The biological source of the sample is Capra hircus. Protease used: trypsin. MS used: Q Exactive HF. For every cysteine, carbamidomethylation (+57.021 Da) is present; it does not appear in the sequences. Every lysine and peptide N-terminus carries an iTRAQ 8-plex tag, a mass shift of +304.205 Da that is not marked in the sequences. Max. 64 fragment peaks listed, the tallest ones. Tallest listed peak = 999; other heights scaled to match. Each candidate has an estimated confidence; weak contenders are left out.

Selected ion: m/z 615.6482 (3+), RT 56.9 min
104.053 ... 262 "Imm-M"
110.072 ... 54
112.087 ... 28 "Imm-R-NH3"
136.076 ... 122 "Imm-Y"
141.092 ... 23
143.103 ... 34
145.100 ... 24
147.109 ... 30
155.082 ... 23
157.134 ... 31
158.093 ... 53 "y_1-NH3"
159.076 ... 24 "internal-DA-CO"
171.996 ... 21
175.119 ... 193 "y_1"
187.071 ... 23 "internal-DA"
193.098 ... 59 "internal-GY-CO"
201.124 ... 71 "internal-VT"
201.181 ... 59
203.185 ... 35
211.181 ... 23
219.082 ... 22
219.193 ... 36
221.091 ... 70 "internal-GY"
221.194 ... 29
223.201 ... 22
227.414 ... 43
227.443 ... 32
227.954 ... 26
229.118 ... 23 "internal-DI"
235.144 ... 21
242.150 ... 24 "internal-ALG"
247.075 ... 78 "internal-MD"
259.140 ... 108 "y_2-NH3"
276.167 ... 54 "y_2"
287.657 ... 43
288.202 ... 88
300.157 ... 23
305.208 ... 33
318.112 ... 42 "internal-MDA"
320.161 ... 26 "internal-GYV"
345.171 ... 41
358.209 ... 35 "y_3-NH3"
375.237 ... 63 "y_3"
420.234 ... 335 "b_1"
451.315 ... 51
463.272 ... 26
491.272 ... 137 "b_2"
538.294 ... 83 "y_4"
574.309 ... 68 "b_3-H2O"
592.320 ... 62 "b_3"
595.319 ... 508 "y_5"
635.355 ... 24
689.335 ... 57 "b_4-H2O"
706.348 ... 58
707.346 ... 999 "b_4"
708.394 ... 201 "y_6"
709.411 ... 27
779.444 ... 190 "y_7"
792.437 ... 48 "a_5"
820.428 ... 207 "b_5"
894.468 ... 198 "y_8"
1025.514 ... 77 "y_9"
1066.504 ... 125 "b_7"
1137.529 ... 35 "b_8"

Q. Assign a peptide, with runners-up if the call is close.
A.
1. DATDIMDALGYVTR - 0.99

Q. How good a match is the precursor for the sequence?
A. Since the calculated m/z is 615.6504, the error works out to -3.5 ppm.